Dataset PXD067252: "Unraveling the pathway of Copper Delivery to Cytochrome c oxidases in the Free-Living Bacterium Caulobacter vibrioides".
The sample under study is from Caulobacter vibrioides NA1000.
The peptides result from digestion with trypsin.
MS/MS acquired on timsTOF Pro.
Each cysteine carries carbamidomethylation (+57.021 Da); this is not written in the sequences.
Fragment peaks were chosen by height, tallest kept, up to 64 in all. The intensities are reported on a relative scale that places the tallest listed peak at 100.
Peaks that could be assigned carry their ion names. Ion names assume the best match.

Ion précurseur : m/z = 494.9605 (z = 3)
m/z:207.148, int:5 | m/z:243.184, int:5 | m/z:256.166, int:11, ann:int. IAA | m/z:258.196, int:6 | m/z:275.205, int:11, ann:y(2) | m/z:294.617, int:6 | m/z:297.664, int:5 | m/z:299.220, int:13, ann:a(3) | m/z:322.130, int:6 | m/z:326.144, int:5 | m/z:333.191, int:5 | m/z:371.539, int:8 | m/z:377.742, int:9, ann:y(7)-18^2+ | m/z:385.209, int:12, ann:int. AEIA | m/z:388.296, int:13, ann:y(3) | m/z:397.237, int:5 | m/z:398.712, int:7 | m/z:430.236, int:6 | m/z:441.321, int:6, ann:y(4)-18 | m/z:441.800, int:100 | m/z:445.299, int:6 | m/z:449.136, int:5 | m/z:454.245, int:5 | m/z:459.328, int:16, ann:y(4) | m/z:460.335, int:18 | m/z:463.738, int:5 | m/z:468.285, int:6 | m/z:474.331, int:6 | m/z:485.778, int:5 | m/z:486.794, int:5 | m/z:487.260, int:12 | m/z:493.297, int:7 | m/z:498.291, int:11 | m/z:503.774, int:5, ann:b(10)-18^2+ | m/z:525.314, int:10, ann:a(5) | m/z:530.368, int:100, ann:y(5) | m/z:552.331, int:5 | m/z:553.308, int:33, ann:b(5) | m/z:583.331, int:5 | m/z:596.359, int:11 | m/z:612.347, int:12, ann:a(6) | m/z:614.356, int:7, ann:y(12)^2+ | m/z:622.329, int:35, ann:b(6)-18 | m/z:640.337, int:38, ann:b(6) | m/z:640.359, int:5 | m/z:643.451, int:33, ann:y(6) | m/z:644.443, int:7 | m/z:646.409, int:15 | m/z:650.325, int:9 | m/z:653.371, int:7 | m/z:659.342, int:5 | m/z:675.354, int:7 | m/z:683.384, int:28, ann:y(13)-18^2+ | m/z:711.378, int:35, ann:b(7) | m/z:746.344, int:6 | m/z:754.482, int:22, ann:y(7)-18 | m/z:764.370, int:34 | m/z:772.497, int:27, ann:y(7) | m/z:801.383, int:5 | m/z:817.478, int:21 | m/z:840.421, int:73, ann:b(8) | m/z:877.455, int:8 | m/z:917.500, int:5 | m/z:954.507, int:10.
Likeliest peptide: VRAPESAEIAALKK
P(correct): 99%
Mods: none; Error: +2.1 ppm; Share of listed intensity explained: 56%; Cleavages seen: 9 of 13; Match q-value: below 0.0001; Protein match: NAD(P) transhydrogenase subunit alpha part 1 (CCNA_03414, A0A0H3CC88); Location: 77-90; Protein's organism: Caulobacter vibrioides